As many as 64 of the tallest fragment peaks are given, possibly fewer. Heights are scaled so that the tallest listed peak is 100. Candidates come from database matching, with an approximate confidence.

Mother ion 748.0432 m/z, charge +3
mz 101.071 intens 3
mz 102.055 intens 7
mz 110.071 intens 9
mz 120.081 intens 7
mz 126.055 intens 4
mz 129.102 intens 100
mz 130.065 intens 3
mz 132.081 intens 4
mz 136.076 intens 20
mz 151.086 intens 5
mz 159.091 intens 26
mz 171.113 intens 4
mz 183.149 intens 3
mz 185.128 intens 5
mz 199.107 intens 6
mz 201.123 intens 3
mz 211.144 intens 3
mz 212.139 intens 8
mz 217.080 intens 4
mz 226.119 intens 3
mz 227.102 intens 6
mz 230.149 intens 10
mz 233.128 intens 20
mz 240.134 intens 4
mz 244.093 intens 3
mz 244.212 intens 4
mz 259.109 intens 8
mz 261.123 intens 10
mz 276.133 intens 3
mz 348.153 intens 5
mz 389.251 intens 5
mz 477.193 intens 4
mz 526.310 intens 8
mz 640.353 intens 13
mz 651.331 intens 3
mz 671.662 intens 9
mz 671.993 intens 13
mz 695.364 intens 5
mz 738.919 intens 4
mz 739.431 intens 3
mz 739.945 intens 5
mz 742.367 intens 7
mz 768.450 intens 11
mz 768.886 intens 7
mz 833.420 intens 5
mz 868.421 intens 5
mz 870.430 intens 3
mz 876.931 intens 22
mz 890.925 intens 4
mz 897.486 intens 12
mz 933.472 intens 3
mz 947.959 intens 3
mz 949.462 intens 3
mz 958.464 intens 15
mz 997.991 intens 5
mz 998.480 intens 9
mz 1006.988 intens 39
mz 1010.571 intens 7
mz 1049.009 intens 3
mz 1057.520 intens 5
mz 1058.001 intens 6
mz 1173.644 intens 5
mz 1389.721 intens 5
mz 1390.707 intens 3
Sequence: KTPYSEFSEYLEKNHRIT, 0.99
Mods: none; Elemental formula: C101H152N26O32; Calculated monoisotopic mass: 2241.1066 Da; Precursor error: +0.5 ppm; Bond coverage: 14 of 17; Protein match: Small ribosomal subunit protein uS5 (LOC103510157, Q0PXW7); Position in protein: 250-267; Order not shown by the fragments: S8-E9, R16-T18
Assigned peaks:
102.06  y(1)-H2O
110.07  immonium H
120.08  immonium F
136.08  immonium Y
171.11  TP-CO internal
199.11  TP internal
212.14  b(2)-H2O
217.08  SE internal
230.15  b(2)
233.13  PY-CO internal
261.12  PY internal
348.15  PYS internal
389.25  y(3)
526.31  y(4)
640.35  y(5)
671.66  y(16)+++
671.99  y(16)+++ isotope
695.36  y(11)++
742.37  precursor-NH3+++
768.45  y(6)
768.89  y(12)++
833.42  y(13)++
868.42  y(14)-NH3++
876.93  y(14)++
897.49  y(7)
949.46  y(15)-H2O++
958.46  y(15)++
997.99  y(16)-H2O++
998.48  y(16)-NH3++
1006.99  y(16)++
1010.57  y(8)
1049.01  y(17)-NH3++
1057.52  y(17)++
1173.64  y(9)
1389.72  y(11)

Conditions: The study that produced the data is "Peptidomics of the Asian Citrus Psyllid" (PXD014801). Biological source: Diaphorina citri. A protease was not used on the sample before the peptides were measured. The spectra were recorded on Orbitrap Fusion Lumos.